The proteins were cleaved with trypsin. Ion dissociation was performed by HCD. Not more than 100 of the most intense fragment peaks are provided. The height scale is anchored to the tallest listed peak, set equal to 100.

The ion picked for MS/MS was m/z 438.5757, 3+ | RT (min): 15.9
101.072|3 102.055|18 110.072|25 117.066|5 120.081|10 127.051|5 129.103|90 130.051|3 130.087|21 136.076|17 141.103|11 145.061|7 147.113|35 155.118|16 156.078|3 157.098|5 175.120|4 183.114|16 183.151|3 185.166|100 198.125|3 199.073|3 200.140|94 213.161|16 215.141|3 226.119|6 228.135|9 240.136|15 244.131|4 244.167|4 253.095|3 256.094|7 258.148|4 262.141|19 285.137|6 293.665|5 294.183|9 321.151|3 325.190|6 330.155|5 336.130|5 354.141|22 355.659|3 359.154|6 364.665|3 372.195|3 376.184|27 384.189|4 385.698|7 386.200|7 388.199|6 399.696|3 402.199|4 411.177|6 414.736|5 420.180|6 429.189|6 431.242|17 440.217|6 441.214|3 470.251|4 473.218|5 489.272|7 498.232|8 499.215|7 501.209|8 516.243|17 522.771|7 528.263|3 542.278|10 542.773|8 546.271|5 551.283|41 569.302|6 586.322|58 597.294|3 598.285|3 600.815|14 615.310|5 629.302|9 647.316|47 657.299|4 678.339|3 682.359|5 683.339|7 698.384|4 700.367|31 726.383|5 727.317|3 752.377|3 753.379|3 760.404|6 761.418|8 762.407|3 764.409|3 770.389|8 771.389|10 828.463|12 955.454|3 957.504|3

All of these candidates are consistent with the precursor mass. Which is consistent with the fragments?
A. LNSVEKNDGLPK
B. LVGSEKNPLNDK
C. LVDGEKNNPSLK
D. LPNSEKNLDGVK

Answer: B (LVGSEKNPLNDK). b and y ions matched in the spectrum: 4 for A, 14 for B, 4 for C and 3 for D.

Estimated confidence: secure
Marked peaks:
mz,ion
102.055,immonium E
129.103,y1-H2O
130.087,y1-NH3
147.113,y1
185.166,a2
213.161,b2
244.131,y2-H2O
262.141,y2
293.665,y5++
325.190,int NPL
359.154,y3-NH3
376.184,y3
402.199,int GSEK
414.736,y7++
440.217,int PLND
470.251,y8-H2O++
489.272,y4
522.771,y9++
542.278,y10-H2O++
542.773,y10-NH3++
551.283,y10++
586.322,y5
600.815,y11++
682.359,y6-H2O
683.339,y6-NH3
700.367,y6
828.463,y7
957.504,y8
Apparently also in the isolation window: NITDHFK (2+), giving b2 228.135, y2 294.183, y3 431.242, y4 546.271, y5 647.316, y6 760.404